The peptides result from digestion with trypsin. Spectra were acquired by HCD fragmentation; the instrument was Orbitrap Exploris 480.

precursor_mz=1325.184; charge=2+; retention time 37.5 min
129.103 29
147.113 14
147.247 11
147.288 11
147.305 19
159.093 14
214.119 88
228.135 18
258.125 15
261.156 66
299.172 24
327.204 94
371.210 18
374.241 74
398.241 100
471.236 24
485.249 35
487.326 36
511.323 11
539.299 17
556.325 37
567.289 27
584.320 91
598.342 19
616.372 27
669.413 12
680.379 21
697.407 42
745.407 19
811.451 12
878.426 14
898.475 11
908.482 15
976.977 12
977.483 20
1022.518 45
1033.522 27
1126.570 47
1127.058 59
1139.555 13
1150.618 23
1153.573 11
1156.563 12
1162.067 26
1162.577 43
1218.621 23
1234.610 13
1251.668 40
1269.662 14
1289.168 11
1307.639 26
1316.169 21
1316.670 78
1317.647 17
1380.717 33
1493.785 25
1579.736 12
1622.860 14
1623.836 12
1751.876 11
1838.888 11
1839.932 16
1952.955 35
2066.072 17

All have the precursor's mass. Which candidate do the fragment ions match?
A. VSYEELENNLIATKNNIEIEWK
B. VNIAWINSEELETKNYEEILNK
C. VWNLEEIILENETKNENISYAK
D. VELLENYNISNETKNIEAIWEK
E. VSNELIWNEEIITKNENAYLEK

Best fit: B

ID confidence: 99%
Annotation: y1-H2O 129.103 | y1 147.113 | immonium W 159.093 | b2 214.119 | int. NI 228.135 | int. AW 258.125 | y2 261.156 | int. NIA 299.172 | b3 327.204 | int. IAW 371.210 | y3 374.241 | b4 398.241 | int. NIAW 485.249 | y4 487.326 | a5 556.325 | b5-NH3 567.289 | b5 584.320 | y5 616.372 | a6 669.413 | b6-NH3 680.379 | b6 697.407 | y6 745.407 | b7 811.451 | b8 898.475 | y7 908.482 | y16 2+ 976.977 | y16 2+ iso1 977.483 | y8 1022.518 | y17 2+ 1033.522 | y18 2+ 1126.570 | b10-NH3 1139.555 | y9 1150.618 | y19-NH3 2+ 1153.573 | b10 1156.563 | y19 2+ 1162.067 | y19 2+ iso1 1162.577 | y20 2+ 1218.621 | y10 1251.668 | b11 1269.662 | parent-H2O 2+ 1316.169 | parent-NH3 2+ 1316.670 | y11 1380.717 | y12 1493.785 | y14 1751.876 | y15 1838.888 | y16 1952.955